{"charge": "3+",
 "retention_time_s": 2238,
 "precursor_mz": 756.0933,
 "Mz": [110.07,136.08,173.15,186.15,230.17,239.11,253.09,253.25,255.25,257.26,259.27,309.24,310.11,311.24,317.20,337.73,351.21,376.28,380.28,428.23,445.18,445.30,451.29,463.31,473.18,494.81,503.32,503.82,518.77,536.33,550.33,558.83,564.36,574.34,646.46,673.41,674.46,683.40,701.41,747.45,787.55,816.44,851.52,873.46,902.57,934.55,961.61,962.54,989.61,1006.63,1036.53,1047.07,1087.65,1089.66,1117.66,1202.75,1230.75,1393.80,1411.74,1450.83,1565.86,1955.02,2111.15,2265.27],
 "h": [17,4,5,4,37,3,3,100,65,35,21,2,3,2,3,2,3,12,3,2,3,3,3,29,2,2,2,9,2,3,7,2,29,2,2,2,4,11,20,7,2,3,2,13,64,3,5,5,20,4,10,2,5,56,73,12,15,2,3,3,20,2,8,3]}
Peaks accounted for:
376.28 → y1 +K[+229.1629]
463.31 → y2 +S
564.36 → y3 +T
701.41 → y4 +H
351.21 → y4(2+)
816.44 → y5 +D
873.46 → y6 +G
1036.53 → y7 +Y
518.77 → y7(2+)
317.20 → b1 +[+229.1629]-S
674.46 → b2 +K[+229.1629]
337.73 → b2(2+)
787.55 → b3 +L
902.57 → b4 +D
989.61 → b5 +S
1117.66 → b6 +Q
1230.75 → b7 +I
1393.80 → b8 +Y
1450.83 → b9 +G
1565.86 → b10 +D
445.30 → y2-H2O
683.40 → y4-H2O
428.23 → y6-H2O(2+)
550.33 → b6-H2O(2+)
646.46 → a2
961.61 → a5
1089.66 → a6
1202.75 → a7
239.11 → internal HT
253.09 → internal DH
310.11 → internal GDH
473.18 → internal YGDH
673.41 → internal K[+229.1629]LDS
110.07 → immonium H
136.08 → immonium Y
230.17 → cleaved tag
Interpretation: [+229.1629]-SK[+229.1629]LDSQIYGDHTSK[+229.1629] (very high)
Share of listed intensity explained: 62%
Backbone bonds with an ion: 13 of 13
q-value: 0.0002
Measured neutral mass: 2265.258 Da

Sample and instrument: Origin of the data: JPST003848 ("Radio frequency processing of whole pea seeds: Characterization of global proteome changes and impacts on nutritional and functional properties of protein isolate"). This sample is of Lathyrus oleraceus subsp. oleraceus origin. Experimental condition: material: seed protein isolate. The proteins underwent trypsin digestion. The peptides were measured on Q Exactive.